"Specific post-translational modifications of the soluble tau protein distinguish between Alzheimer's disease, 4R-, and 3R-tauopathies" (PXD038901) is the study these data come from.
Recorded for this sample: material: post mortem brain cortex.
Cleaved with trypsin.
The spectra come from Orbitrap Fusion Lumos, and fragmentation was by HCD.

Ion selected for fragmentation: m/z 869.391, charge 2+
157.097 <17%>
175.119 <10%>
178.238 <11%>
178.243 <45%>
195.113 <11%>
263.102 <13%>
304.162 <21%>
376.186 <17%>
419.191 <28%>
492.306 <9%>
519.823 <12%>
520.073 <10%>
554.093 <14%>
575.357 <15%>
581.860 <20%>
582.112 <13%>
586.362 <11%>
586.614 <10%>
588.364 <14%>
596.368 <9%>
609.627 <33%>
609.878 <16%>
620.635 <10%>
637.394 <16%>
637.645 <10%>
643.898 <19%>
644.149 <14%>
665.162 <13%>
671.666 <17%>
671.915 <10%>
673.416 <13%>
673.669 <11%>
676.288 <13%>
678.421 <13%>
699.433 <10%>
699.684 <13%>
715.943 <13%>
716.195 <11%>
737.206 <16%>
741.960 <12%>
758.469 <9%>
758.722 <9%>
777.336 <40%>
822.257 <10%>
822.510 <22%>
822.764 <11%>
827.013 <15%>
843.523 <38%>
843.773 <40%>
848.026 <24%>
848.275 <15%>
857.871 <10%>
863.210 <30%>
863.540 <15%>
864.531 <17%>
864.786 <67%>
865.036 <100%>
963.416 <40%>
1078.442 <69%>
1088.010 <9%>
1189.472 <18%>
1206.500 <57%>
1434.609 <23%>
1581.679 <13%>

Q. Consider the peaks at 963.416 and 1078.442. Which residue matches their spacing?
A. The spacing comes out at 115.026. That corresponds to aspartate (D), residue mass 115.027.

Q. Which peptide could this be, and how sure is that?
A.
- (carb)-IFDLQDWTQEDER | 0.85

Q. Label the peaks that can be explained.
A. {"157.097": "b(1)+", "175.119": "y(1)+", "304.162": "b(2)+", "376.186": "FDL internal", "419.191": "b(3)+", "676.288": "y(5)+", "777.336": "y(6)+", "963.416": "y(7)+", "1078.442": "y(8)+", "1189.472": "y(9)-NH3+", "1206.500": "y(9)+", "1434.609": "b(11)+", "1581.679": "y(12)+"}

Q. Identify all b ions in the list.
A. b1, b2, b3 and b11.

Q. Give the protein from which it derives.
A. Succinate--CoA ligase [ADP-forming] subunit beta, mitochondrial (SUCLA2, Q9P2R7), residues 288 to 300.

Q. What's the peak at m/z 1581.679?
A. m/z 1581.679 is assigned as y(12)+, that is, the last 12 residues (FDLQDWTQEDER), charge 1+.

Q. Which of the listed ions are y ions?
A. y1, y5, y6, y7, y8, y9 and y12.